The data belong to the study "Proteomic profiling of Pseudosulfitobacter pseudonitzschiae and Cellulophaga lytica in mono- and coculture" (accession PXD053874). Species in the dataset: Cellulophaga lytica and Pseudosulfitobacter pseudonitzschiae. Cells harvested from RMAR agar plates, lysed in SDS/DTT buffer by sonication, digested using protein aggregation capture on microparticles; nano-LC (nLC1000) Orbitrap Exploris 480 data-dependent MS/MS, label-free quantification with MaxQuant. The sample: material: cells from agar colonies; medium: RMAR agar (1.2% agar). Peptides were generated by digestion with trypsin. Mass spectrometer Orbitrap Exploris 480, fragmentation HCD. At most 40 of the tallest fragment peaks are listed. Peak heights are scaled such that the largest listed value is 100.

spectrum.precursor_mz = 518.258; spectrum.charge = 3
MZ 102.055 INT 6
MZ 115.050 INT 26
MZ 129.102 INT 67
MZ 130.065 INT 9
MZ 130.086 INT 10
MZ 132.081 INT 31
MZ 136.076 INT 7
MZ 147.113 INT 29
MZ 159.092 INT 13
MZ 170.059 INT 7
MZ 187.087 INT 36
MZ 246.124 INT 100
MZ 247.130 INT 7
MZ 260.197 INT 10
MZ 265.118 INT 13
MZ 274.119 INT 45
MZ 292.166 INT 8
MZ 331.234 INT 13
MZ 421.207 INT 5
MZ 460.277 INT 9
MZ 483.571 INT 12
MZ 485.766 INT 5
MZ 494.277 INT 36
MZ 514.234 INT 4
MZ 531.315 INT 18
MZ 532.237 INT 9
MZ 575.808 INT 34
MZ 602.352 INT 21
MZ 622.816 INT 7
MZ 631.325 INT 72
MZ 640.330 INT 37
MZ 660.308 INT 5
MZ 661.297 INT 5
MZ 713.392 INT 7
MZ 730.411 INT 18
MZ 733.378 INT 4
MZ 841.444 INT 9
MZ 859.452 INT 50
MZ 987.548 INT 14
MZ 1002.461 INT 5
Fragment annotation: y1 147.113, y2 260.197, y3 331.234, y4 460.277, y5 531.315, y6 602.352, y7 730.411, y8 859.452, y9 987.548, y9 2+ 494.277, y10 2+ 575.808, y11 2+ 640.330, y12 2+ 733.378, b2 274.119, y1-H2O 129.102, y1-NH3 130.086, y8-H2O 841.444, y9-NH3 2+ 485.766, y11-H2O 2+ 631.325, a2 246.124, YK internal 292.166, EYK internal 421.207, Imm-E 102.055, Imm-Y 136.076, Imm-W 159.092
Putative IDs: {"SWEYKEQAAEALK": 0.99}
Molecular formula: C70H105N17O23
Backbone bonds with an ion: 12 of 12
Protein: Acetyl-coenzyme A carboxylase carboxyl transferase subunit alpha (accA, F0RH11)
Location: 236-248
Observed mass: 1551.752 Da